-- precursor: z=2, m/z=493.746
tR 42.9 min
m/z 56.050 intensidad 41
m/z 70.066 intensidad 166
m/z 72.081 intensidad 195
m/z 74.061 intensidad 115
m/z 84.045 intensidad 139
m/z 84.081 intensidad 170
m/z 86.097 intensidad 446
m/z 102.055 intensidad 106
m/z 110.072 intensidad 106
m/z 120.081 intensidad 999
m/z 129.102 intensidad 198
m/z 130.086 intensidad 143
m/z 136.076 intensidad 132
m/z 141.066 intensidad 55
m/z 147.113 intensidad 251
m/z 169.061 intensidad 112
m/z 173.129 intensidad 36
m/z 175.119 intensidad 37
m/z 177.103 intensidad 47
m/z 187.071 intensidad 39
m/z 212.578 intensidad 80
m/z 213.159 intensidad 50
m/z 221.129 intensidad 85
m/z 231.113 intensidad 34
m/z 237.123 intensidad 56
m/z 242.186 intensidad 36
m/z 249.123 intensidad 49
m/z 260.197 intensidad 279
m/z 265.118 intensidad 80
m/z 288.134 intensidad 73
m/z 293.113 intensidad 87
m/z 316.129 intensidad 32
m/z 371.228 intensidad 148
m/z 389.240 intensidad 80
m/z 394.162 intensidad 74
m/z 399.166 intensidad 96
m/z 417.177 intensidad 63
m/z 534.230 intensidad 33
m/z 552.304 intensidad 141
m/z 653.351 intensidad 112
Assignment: EGFTYELK [secure, 99%]
Theoretical neutral mass: 985.4757 Da
Backbone bonds with an ion: 6 of 7
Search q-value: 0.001
From protein: Glutamine-binding protein/glutamine transport system permease (FTRO_0060550, A0A3F3HFX7)
Protein's organism: Fructobacillus tropaeoli
Residues the ladder does not order: E1-G2
Peak identities:
imm(T) 74.061
imm(E-18) 84.045
imm(K-17) 84.081
imm(L/I) 86.097
a1 102.055
imm(F) 120.081
y1-18 129.102
y1-17 130.086
imm(Y) 136.076
y1 147.113
b2-18 169.061
b2 187.071
internal FT-28 221.129
internal FT-18 231.113
internal TY-28 237.123
y2-18 242.186
internal FT 249.123
y2 260.197
internal TY 265.118
internal YE 293.113
b3-18 316.129
y3-18 371.228
y3 389.240
internal TYE 394.162
b4-18 417.177
y4 552.304
y5 653.351

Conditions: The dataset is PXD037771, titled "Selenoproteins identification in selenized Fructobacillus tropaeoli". Sample organism: Fructobacillus tropaeoli. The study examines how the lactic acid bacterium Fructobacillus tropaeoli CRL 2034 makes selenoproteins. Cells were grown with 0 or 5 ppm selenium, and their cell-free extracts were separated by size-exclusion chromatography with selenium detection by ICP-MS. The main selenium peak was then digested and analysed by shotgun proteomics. Sample conditions: strain: CRL 2034; material: cell-free extract; medium: MRSf; time: 24 h growth; extract: size-exclusion chromatography selenium peak fraction, trypsin digest. Peptides were produced with trypsin as the protease. MS/MS on Q Exactive HF, fragmentation by HCD.